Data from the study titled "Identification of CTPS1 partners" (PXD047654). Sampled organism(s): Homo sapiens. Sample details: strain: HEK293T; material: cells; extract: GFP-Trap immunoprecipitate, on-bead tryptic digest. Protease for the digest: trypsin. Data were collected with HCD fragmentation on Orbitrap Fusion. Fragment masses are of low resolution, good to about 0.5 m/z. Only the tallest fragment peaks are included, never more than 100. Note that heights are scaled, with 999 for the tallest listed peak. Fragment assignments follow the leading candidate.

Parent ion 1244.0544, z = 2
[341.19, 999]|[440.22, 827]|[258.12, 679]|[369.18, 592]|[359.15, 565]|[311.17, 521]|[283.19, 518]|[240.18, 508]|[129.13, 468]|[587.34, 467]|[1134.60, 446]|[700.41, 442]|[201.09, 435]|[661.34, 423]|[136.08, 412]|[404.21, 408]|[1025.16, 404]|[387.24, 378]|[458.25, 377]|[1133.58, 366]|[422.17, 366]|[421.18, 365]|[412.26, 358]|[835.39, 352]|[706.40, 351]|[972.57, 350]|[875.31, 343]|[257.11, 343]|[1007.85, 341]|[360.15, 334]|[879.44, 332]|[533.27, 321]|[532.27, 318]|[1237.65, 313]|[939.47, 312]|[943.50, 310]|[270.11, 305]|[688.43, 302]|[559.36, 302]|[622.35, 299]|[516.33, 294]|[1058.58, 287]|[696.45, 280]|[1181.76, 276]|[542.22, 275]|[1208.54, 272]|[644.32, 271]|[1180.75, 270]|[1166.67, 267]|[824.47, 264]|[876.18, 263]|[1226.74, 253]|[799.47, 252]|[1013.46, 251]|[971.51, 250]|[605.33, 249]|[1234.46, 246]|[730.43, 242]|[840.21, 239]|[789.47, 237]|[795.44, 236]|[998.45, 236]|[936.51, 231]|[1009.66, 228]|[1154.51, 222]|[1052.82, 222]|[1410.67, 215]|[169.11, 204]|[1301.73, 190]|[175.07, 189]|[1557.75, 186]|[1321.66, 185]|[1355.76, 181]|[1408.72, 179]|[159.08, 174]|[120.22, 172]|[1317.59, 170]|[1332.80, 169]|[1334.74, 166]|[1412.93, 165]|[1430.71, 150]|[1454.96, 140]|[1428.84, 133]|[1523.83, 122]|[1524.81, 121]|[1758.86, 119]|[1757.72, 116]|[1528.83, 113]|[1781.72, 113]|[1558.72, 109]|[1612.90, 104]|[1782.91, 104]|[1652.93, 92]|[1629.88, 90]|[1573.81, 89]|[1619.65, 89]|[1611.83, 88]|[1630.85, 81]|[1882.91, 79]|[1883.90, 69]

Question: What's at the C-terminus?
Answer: S (serine).

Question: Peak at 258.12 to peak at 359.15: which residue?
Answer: A gap of 101.03 fits threonine (T), residue mass 101.05.

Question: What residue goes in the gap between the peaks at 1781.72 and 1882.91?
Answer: Peak-to-peak difference 101.19; matches threonine (T), residue mass 101.05.

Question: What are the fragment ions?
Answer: 730.43 y6, 1133.58 y9 +KFQ, 1408.72 y11 +FQ, 1523.83 y12 +D, 1781.72 y14 +EE, 1882.91 y15 +T, 201.09 b2 +AE, 258.12 b3 +G, 359.15 b4 +T, 458.25 b5 +V, 605.33 b6 +F, 706.40 b7 +T, 835.39 b8 +E, 1629.88 b14, 1757.72 b15 +Q, 879.44 b15++, 943.50 b16++ +Q, 622.35 y10-H2O++, 240.18 b3-H2O, 341.19 b4-H2O, 440.22 b5-H2O, 587.34 b6-H2O, 688.43 b7-H2O, 1611.83 b14-H2O, 936.51 a9, 1208.54 b11-H2O or y20++, 120.22 immonium F, 136.08 immonium Y, 1524.81 y12 isotope, 1630.85 b14 isotope, 1758.86 b15 isotope, 1782.91 y14 isotope, 1883.90 y15 isotope

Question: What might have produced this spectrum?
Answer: AEGTVFTEEDFQKFQQEYFGS
ID confidence: 99%
Other candidates: n/a

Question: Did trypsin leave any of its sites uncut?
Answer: n = 1; after K13.

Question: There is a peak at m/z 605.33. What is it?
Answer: For m/z 605.33, the assignment is b6: the first 6 residues (AEGTVF), charge 1+.

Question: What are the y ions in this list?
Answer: y6, y9, y11, y12, y14 and y15.

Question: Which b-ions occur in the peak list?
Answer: b2, b3, b4, b5, b6, b7, b8, b14, b15 and b16.